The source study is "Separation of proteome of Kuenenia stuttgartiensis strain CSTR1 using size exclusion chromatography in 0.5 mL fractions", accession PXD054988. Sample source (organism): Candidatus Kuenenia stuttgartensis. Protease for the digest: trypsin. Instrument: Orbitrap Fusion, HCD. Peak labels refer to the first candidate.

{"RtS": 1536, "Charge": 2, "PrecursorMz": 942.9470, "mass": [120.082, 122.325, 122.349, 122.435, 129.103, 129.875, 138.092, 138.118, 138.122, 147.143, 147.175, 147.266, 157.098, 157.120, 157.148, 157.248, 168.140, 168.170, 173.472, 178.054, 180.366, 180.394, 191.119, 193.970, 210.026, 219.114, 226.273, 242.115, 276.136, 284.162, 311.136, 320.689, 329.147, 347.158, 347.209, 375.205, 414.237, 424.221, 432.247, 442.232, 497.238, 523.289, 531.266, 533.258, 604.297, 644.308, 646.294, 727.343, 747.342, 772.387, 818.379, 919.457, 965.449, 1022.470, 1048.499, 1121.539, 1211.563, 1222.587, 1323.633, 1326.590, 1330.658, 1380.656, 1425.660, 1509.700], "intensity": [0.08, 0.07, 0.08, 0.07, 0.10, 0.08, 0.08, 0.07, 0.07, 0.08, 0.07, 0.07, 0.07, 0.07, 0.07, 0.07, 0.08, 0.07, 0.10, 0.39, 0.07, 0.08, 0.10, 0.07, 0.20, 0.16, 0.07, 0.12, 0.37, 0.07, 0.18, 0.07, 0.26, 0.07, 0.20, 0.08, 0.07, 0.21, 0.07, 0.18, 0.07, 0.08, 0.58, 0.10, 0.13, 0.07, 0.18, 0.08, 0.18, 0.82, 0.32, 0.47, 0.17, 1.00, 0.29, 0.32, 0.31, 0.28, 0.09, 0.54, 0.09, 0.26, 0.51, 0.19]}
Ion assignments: y4 at 533.258, y5 at 604.297, y7 at 772.387, y8 at 919.457, y9 at 1048.499, y10 at 1211.563, y11 at 1326.590, y12 at 1425.660, b4 at 347.158, y1-H2O at 129.103, b3-H2O at 242.115, b4-H2O at 329.147, b5-H2O at 442.232, internal PAAQE at 497.238, imm F at 120.082
Leading candidate: GTTSIVDYEFPAAQEEK 99%
Modified residues: none; Chemical formula: C83H125N19O31; Monoisotopic mass: 1883.8789 Da; Stretches of unproven order: G1-S4, P11-A12, Q14-K17
Another precursor seems to contribute: AFGVEGTTVGFATDGANNR (2+, m/z 942.45): b2 at 219.114, b3 at 276.136, b4 at 375.205, y5 at 531.266, y6 at 646.294, y7 at 747.342, y8 at 818.379, y9 at 965.449, y10 at 1022.470, y11 at 1121.539, y12 at 1222.587, y13 at 1323.633, y14 at 1380.656, y15 at 1509.700